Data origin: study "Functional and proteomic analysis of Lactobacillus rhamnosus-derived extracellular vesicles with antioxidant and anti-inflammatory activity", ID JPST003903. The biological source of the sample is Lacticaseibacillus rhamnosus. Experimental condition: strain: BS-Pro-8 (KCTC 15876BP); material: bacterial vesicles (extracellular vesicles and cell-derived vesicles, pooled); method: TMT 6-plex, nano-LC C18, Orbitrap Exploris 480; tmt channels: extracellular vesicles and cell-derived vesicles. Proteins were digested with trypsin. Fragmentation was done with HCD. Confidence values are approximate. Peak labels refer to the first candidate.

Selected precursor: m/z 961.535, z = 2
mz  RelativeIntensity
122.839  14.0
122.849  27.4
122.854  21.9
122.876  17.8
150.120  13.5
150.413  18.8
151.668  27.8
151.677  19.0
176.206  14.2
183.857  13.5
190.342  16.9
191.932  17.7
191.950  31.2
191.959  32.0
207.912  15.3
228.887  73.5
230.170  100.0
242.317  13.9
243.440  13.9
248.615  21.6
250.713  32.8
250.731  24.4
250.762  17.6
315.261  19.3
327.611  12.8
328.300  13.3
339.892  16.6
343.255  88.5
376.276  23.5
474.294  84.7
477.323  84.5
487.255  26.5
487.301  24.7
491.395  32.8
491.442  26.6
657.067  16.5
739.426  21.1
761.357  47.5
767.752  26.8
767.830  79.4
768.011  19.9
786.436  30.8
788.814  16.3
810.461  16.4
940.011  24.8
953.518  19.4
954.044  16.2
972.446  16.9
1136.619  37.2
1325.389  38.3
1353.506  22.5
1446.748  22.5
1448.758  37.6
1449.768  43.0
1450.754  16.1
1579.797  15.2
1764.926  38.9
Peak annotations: y1 376.28, y2 477.32, y4 739.43, y5 810.46, y8 1136.62, y11 1448.76, y12 1579.80, b1 343.26, b2 474.29, b5 786.44, a1 315.26, whole tag 230.17, y11 13C 1449.77
First choice: (tmt)-LMPNTPQTAFDTK(tmt) (very likely, 90%)
Calculated monoisotopic mass: 1921.0385 Da
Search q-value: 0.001
Observed mass: 1921.055 Da
Residues whose order the peaks leave open: P3-T5, P6-T8, F10-D11